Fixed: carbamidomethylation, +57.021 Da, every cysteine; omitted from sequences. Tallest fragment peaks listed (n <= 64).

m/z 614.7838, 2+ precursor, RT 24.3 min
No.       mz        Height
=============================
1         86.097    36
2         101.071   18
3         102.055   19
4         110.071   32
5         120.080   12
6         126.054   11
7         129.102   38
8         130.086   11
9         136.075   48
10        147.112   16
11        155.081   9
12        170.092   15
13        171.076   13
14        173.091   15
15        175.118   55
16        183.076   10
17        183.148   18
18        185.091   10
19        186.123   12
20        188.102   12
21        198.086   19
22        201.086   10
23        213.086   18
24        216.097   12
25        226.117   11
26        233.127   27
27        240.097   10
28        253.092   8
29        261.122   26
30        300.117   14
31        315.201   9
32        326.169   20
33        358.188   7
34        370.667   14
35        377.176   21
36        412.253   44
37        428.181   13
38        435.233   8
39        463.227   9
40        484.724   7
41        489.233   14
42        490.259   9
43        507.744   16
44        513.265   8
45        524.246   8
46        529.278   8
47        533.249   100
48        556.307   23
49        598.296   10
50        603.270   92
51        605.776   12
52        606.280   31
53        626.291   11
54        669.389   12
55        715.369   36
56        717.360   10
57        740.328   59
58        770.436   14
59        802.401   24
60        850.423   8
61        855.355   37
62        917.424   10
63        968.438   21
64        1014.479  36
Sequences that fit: {"YPIDHPESDR": "99%"}
PTMs: none; Elemental formula: C53H77N15O19; Precursor error: +0.8 ppm; Explained intensity: 53%; Bonds covered: 7 of 9
Peak assignments: 175.118 -> y1, 377.176 -> y3, 603.270 -> y5, 740.328 -> y6, 370.667 -> y6^2, 855.355 -> y7, 428.181 -> y7^2, 968.438 -> y8, 484.724 -> y8^2, 533.249 -> y9^2, 261.122 -> b2, 489.233 -> b4, 626.291 -> b5, 524.246 -> y9-18^2, 233.127 -> a2, 598.296 -> a5, 605.776 -> p-18^2, 253.092 -> int. DH, 326.169 -> int. PID, 463.227 -> int. PIDH, 86.097 -> Imm-L/I, 102.055 -> Imm-E, 110.071 -> Imm-H, 136.075 -> Imm-Y
Looks chimeric with: EAEQTLGSPPAK, charge 2, m/z 614.31; its peaks: 147.112 -> y1, 201.086 -> b2, 315.201 -> y3, 412.253 -> y4, 556.307 -> y6, 669.389 -> y7, 770.436 -> y8

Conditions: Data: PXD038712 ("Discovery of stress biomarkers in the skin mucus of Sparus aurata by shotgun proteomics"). Sample source (organism): Sparus aurata. Recorded for this sample: material: skin mucus; treatment: hypoxia. Digestion enzyme: trypsin. The instrument used was Q Exactive.